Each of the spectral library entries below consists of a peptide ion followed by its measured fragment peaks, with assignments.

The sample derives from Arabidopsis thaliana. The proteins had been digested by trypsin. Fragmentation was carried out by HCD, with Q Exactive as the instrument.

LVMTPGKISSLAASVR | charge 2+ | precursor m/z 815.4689
120.081(100),
129.102(469),
130.086(56),
134.993(65),
136.076(130),
147.113(86),
159.092(156),
173.129(45),
175.119(126) = y1,
178.053(279),
185.165(213) = a2,
186.124(62) = int(GK),
210.025(402),
212.021(54),
213.160(363) = b2,
233.095(105) = int(MT),
242.150(63),
262.139(46),
283.177(192) = int(PGK),
299.178(43),
321.068(49),
329.128(53),
344.201(96) = b3,
396.262(78) = int(PGKI),
445.247(65) = b4,
501.999(46),
503.295(51) = y5,
511.326(66),
593.351(452) = y12^2,
613.334(54),
626.362(50) = b13-18^2,
642.359(49),
642.700(93),
643.036(75),
643.373(80),
643.874(139) = y13^2,
700.390(44) = y14-18^2,
700.891(63) = y14-17^2,
703.402(67) = y7,
709.396(80) = y14^2,
758.926(57) = y15^2,
790.440(359) = y8,
806.466(94) = parent-18^2,
842.961(129),
899.519(80),
900.008(90),
903.524(334) = y9,
963.552(82),
964.054(115),
971.532(489),
1000.491(53),
1031.617(55) = y10,
1070.596(55),
1085.477(84),
1088.647(114) = y11,
1089.633(68),
1168.676(55) = y12-17,
1185.697(999) = y12,
1230.626(55),
1243.556(80),
1244.575(47),
1286.748(117) = y13,
1390.667(83),
1417.776(104) = y14
Conf.: 0.99

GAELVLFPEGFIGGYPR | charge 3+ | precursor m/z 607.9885
128.358(17),
129.066(114) = b2,
133.086(54),
134.993(38),
136.076(42) = Imm-Y,
136.836(14),
140.082(29),
147.138(15),
171.113(18) = int(IG),
173.094(18),
175.118(38) = y1,
178.053(59),
185.165(67) = int(LV-28),
199.108(75) = int(PE-28),
210.025(62),
213.160(93) = int(LV),
215.139(49) = int(EL-28),
217.134(22) = int(FP-28),
227.103(136) = int(PE),
227.123(23),
233.165(64),
243.133(32) = int(EL),
245.128(33) = int(FP),
255.145(195) = y2-17,
255.168(30),
258.108(193) = b3,
272.172(62) = y2,
284.124(85) = int(PEG),
298.180(24),
314.171(37) = int(AEL),
326.247(27),
342.200(24) = int(ELV),
343.201(41),
366.005(98),
371.192(127) = b4,
397.463(27),
403.199(123),
425.237(41),
431.193(107) = int(FPEG),
442.266(56) = a5,
470.260(91) = b5,
492.255(157) = y4,
516.277(40),
546.779(148) = y10^2,
547.274(65),
549.278(999) = y5,
556.340(29),
583.345(36) = b6,
617.328(50),
620.306(38) = y11^2,
662.362(314) = y6,
730.414(47) = b7,
809.429(67) = y7,
866.449(294) = y8,
992.714(33),
995.494(227) = y9,
1092.548(259) = y10,
1094.571(41),
1215.466(35)
Conf.: 0.99

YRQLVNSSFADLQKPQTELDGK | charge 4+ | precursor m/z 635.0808
175.119(132),
178.053(114),
185.165(133) = int(LV-28),
201.123(158),
202.082(62) = int(NS),
204.134(281) = y2,
207.113(97) = int(SF-28),
210.025(311),
212.021(65),
213.160(73) = int(LV),
226.119(84) = int(PQ),
235.108(72) = int(SF),
239.150(132),
240.134(174),
242.150(124) = int(QL),
246.155(68),
253.093(95),
257.161(62) = int(QK),
262.139(124),
267.164(66),
316.698(77),
319.162(120) = y3,
320.171(91) = b2,
334.141(169) = int(FAD),
407.256(103),
422.227(86) = b7-18^2,
432.245(97) = y4,
448.229(205) = b3,
456.209(63) = int(PQTE),
456.739(69),
508.272(62) = y9^2,
533.320(146) = a4,
561.314(394) = b4,
563.795(96) = y10-17^2,
607.221(86),
628.844(119) = y11^2,
632.387(161) = a5,
660.380(388) = b5,
662.339(88) = y6,
684.319(127) = int(PQTELD),
686.359(238) = y12^2,
721.875(334) = y13^2,
725.434(62),
734.857(133),
735.352(149),
774.423(258) = b6,
795.414(185) = y14^2,
812.418(91),
833.460(64) = a7,
838.932(98) = y15^2,
843.449(98) = b7-18,
861.462(113) = b7,
869.437(75) = y8-18,
887.445(999) = y8,
913.466(103),
920.497(77) = a8,
921.484(61),
930.477(215) = b8-18,
948.498(189) = b8,
1015.539(213) = y9,
1016.556(111),
1093.601(66),
1126.573(70) = y10-17,
1222.680(64)
Conf.: 0.99

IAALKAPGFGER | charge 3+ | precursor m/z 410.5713
86.067(17),
86.097(999) = Imm-L/I,
88.040(26),
89.060(18),
102.055(20) = Imm-E,
104.053(24),
110.072(36),
115.087(23),
120.081(250) = Imm-F,
129.102(518),
130.065(108),
130.086(60),
136.075(128),
143.118(62),
147.112(90),
155.118(27),
157.133(335) = a2,
174.990(19),
175.119(108) = y1,
178.052(19),
182.128(17),
185.128(130) = b2,
189.094(50),
191.092(22),
199.026(17),
199.053(22),
201.006(16),
201.124(22),
207.112(17),
228.134(16),
233.166(19),
242.185(52) = int(LK),
244.130(18),
247.107(48),
251.102(25),
256.165(19) = b3,
260.196(35),
277.147(18),
279.146(26),
288.202(34),
313.223(19) = int(ALK),
331.234(25),
331.667(38) = y6^2,
361.181(20) = y3,
366.250(22),
384.259(65) = int(AALK),
400.763(21),
401.286(20),
431.230(33) = y8^2,
445.318(17),
455.298(36),
508.252(18) = y4,
512.316(18),
530.328(48),
532.352(27),
558.812(31) = y11^2,
565.272(39) = y5,
632.393(28),
633.397(99),
651.368(17),
662.324(356) = y6,
704.397(25),
733.360(193) = y7,
861.453(61) = y8
Conf.: 0.99